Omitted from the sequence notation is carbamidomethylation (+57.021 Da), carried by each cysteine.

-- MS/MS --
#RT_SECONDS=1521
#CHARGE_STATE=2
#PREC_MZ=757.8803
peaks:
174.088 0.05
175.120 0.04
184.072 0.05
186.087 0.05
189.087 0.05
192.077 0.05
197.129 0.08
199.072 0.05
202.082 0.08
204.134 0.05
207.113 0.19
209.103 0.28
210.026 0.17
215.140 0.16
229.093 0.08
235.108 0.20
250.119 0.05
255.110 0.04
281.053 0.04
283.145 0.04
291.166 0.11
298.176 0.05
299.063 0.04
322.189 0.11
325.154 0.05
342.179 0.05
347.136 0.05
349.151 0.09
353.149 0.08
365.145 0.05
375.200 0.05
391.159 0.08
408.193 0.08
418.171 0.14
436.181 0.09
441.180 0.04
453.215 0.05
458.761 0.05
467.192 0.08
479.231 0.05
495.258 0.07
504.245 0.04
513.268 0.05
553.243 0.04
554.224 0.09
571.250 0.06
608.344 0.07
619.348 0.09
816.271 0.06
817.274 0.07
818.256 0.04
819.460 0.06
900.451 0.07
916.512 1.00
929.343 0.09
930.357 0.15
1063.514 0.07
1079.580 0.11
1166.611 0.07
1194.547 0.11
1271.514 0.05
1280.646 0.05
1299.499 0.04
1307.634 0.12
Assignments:
204.134: y(2)
291.166: y(3)
619.348: y(6)
819.460: y(8)
916.512: y(9)
458.761: y(9)^2
1079.580: y(10)
1166.611: y(11)
1280.646: y(12)
235.108: b(2)
349.151: b(3)
436.181: b(4)
418.171: b(4)-H2O
207.113: a(2)
298.176: internal-PSI
347.136: internal-NSY-H2O
365.145: internal-NSY
513.268: internal-PSINT
Interpretation: YANSYPSINTISGK (99%)
PTMs: none | Bonds covered: 8 of 13

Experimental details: Sample conditions: organism: Plasmodium falciparum; strain: NF54; extract: streptavidin pull-down of biotinylated proteins; method: nanoLC-MS/MS Orbitrap Exploris 480 DDA positive mode. The protease here was trypsin. Fragmentation by HCD.